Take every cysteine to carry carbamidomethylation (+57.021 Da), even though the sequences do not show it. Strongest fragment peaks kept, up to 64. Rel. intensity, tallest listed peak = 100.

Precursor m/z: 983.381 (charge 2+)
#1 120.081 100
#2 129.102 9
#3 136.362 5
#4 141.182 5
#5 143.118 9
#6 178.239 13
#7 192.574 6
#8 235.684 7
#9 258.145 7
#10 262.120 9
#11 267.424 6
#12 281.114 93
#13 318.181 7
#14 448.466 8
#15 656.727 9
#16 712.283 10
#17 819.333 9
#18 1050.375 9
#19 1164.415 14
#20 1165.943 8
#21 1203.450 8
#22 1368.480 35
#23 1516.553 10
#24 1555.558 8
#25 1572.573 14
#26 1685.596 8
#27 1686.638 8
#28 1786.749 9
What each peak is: 120.081 [immonium F] | 258.145 [b2] | 262.120 [internal GFG] | 281.114 [y2] | 318.181 [internal FGL] | 819.333 [b7] | 1164.415 [b10] | 1368.480 [b12] | 1555.558 [b14-17] | 1572.573 [b14]
ID: KEESESEDDDM[Oxidation]GFGLFD (prob. 90%)
Formula: C81H116N18O37S
Bond coverage: 6 of 16
Protein: Large ribosomal subunit protein P2 (LOC113502816, A0A7E5WJL7)
Stretches of unproven order: K1-E2, E3-E7, M11-G12, F13-G14, F16-D17

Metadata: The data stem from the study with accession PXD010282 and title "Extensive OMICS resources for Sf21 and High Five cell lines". The study covers Spodoptera frugiperda and Trichoplusia ni. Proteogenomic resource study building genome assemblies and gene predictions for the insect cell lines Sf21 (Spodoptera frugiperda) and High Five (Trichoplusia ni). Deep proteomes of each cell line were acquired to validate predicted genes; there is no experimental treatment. Conditions of this sample: strain: High Five; material: cells; extract: tryptic peptides, high pH reversed-phase prefractionated; method: MaxQuant Andromeda peak list, HCD FTMS. Digestion: trypsin. Fragment peaks have been charge-reduced to 1+ wherever their charge could be determined.